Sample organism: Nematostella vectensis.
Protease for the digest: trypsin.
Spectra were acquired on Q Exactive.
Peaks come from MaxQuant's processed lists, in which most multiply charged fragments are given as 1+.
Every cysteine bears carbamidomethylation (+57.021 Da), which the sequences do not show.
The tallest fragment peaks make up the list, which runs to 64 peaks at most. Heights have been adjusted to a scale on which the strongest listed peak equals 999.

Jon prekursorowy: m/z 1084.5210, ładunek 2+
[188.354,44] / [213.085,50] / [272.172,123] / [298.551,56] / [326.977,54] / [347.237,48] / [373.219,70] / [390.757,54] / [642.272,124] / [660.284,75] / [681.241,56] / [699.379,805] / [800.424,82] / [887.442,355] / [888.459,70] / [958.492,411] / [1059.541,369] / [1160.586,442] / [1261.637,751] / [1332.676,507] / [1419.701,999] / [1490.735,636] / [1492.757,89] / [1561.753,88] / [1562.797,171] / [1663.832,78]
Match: STSTETAASATTTASTPAASTPR, 0.99
Modified residues: none
Formula: C86H146N26O39
Theoretical neutral mass: 2167.0240 Da
Precursor error: +1.6 ppm
Matched intensity: 86%
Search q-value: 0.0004
Protein match: UV excision repair protein RAD23 (NEMVEDRAFT_v1g246958, A7SRL4)
Location: 124-146
Taxon: Nematostella vectensis
Precursor neutral mass: 2167.027 Da
Order taken from the database: S1-T6, P17-S20, P22-R23
Fragment matches: 1419.701 y15, 699.379 y7, 1261.637 y13, 1490.735 y16, 1332.676 y14, 1160.586 y12, 958.492 y10, 1059.541 y11, 887.442 y9, 272.172 y2, 1561.753 y17, 800.424 y8, 660.284 b7-18, 373.219 y3